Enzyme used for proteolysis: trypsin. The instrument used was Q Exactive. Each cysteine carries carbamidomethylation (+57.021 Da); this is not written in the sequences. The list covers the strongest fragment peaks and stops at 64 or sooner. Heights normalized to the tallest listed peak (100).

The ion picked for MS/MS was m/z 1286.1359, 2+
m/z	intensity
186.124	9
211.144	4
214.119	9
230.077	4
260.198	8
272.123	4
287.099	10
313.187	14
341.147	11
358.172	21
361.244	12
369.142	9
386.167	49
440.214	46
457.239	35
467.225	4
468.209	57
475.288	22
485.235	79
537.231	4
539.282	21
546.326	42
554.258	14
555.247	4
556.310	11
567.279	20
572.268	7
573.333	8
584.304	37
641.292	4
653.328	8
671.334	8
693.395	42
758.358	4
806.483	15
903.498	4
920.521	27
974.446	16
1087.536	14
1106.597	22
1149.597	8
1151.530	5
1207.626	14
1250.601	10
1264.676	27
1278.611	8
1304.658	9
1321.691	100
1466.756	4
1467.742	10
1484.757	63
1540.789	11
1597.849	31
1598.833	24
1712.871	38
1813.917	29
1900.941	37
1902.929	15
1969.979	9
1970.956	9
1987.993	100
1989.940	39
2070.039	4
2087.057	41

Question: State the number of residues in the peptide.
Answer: Residues: 24.

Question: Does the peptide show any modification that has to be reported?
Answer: Negative.

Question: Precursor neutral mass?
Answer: In daltons, 2570.257, from (m/z − 1.00728) × 2.

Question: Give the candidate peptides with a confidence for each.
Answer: VGDNVVSSTDLYGGTWNLFANTLK 99%

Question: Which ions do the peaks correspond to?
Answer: 1321.691 -> y12; 1987.993 -> y18; 485.235 -> b5; 1484.757 -> y13; 468.209 -> b5-NH3; 386.167 -> b4; 546.326 -> y5; 693.395 -> y6; 2087.057 -> y19; 1712.871 -> y15; 584.304 -> b6; 1900.941 -> y17; 457.239 -> a5; 1597.849 -> y14; 1813.917 -> y16; 920.521 -> y8; 1264.676 -> y11; 475.288 -> y4; 1106.597 -> y9; 358.172 -> a4; 567.279 -> b6-NH3; 974.446 -> b10; 806.483 -> y7; 313.187 -> internal-NVV; 1087.536 -> b11; 1207.626 -> y10; 361.244 -> y3; 556.310 -> a6; 1250.601 -> b12; 287.099 -> internal-GDN; 1467.742 -> y13-NH3; 1969.979 -> y18-H2O; 214.119 -> internal-NV; 186.124 -> internal-NV-CO; 1970.956 -> y18-NH3; 1304.658 -> y12-NH3; 369.142 -> b4-NH3; 653.328 -> b7-H2O; 671.334 -> b7; 260.198 -> y2; 1466.756 -> y13-H2O; 230.077 -> internal-DN; 467.225 -> b5-H2O; 758.358 -> b8; 272.123 -> b3; 903.498 -> y8-NH3; 2070.039 -> y19-NH3